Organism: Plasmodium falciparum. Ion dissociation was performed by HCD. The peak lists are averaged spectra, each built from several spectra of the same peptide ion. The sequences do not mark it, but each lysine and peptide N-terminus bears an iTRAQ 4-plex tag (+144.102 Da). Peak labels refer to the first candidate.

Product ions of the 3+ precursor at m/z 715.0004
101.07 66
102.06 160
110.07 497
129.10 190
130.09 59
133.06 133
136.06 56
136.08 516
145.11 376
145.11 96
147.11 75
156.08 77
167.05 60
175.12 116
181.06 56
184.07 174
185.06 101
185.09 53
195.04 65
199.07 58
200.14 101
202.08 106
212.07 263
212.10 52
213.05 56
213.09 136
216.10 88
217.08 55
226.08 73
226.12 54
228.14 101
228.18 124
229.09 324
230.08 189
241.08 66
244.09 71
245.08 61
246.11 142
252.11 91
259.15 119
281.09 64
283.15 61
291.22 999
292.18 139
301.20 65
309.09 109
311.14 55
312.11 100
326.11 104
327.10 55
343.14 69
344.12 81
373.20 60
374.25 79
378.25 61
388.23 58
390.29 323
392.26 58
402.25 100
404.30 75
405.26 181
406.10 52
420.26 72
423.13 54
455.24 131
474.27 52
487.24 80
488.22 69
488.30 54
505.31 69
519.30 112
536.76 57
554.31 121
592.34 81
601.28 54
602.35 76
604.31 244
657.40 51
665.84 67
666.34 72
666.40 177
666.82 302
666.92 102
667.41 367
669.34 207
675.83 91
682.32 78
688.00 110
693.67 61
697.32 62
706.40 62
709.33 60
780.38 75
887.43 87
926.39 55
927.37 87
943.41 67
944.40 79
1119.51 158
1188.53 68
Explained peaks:
y1 291.22
y4 666.34
y5 780.38
b1 292.18
b2 455.24
b3 554.31
b4 669.34
b10²⁺ 682.32
y2-CH4SO 374.25
y3-CH4SO 488.30
y4-CH4SO 602.35
parent-CH4SO³⁺ 693.67
parent-NH3³⁺ 709.33
internal-NNN 343.14
Imm-H 110.07
Imm-Y 136.08
whole tag 145.11
Plausible peptides:
  FYVDTNNNNHNNNM(+15.99)K 98%
PTMs: oxidation on M14 | Molecular formula: C84[13C]6H135N27[15N]2O30S | Share of listed intensity explained: 30% | Cleavages seen: 7 of 14 | Protein: Putative histone-lysine N-methyltransferase 1 (SET1, C6KTD2) | Residues: 1066-1080 | Order not fixed by the main ion series: T5-H10, N12-M14